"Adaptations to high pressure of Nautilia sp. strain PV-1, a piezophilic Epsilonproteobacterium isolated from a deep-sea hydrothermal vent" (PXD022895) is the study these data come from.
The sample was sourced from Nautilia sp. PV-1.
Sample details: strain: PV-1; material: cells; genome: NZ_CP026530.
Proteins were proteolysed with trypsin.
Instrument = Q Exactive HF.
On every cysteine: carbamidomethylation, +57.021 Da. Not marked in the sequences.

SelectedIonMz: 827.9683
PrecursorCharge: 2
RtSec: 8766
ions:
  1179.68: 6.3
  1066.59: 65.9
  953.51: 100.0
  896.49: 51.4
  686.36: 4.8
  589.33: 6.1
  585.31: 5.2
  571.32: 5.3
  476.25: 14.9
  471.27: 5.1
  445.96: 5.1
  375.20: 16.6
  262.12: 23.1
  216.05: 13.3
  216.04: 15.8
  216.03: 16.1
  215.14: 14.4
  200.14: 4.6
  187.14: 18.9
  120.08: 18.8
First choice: TIFNILGPLTNPAGAR (0.99)
Modified residues: none | Monoisotopic mass: 1653.9202 Da | Mass error: +1.1 ppm | Explained intensity: 87% | Bond coverage: 8 of 15 | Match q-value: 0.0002 | Protein match: Anthranilate phosphoribosyltransferase (trpD, B9L981) | Protein positions: 162-177 | Residues whose order the peaks leave open: T1-I2, F3-N4, P8-L9, P12-R16
Explained peaks:
  120.08 immonium F
  187.14 a_2
  215.14 b_2
  262.12 internal FN
  375.20 internal IFN
  471.27 y_5
  476.25 b_4
  571.32 b_5-H2O
  585.31 y_6
  589.33 b_5
  686.36 y_7
  896.49 y_9
  953.51 y_10
  1066.59 y_11
  1179.68 y_12